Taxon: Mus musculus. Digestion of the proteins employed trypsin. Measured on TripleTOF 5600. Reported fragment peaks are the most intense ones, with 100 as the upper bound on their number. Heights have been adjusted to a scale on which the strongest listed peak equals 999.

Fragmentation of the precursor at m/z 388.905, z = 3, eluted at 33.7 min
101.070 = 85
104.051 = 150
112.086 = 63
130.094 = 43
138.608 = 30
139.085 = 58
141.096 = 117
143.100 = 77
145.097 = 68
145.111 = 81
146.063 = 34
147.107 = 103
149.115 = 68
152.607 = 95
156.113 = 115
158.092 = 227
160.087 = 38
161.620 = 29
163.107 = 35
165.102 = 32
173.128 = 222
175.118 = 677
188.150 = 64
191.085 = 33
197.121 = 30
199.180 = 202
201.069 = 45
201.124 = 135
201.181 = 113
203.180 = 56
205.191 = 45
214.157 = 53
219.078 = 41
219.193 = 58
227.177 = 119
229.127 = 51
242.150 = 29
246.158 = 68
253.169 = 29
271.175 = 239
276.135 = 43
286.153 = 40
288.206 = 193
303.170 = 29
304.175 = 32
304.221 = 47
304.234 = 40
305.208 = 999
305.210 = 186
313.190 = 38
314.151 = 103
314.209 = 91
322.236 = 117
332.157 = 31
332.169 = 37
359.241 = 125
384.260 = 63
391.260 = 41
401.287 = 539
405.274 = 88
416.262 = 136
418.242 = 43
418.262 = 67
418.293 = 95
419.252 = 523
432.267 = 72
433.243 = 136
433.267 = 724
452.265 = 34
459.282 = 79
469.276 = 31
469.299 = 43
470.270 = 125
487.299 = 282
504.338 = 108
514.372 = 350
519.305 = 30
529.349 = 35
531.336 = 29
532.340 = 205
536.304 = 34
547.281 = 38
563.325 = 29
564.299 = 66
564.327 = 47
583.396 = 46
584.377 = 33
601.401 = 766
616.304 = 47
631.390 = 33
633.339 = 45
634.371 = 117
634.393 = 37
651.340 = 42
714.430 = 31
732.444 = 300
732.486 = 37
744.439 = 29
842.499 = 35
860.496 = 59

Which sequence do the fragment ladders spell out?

The precursor is at m/z 388.905, its charge is 3+, and its neutral mass is 1163.693 Da.

y ions: C-terminus first, starting mass water plus a proton (19.018):
y1 175.118: +156.100 = R
y2 288.206: +113.088 = L/I
y3 401.287: +113.081 = L/I
y4 514.372: +113.085 = L/I
y5 601.401: +87.029 = S
y6 732.444: +131.043 = M
Step from the last y ion to MH+: 432.26 = Q with the terminal +304.21

b series (read from the N-terminus; start 1.007, a proton):
b1 433.267: +432.260 = Q with the terminal +304.21
b3 651.340: +218.073 = a gap, perhaps A + M(+15.99), or M + S

The peptide comes out as (itraq8)-QMSLLLR, calculated mass 1163.700 Da. Caveat: nothing in these steps tells L from I.

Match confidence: firm
Labelled peaks:
601.401 y5
433.267 b1
175.118 y1
401.287 y3
514.372 y4
732.444 y6
271.175 y2-17
158.092 y1-17
288.206 y2
305.210 intact tag
104.051 immonium M
314.209 internal-SLL
405.274 a1
101.070 immonium Q
112.086 immonium R-17
384.260 y3-17
860.496 b5-17
583.396 y5-18
633.339 b3-18
651.340 b3
547.281 b2-17
584.377 y5-17
714.430 y6-18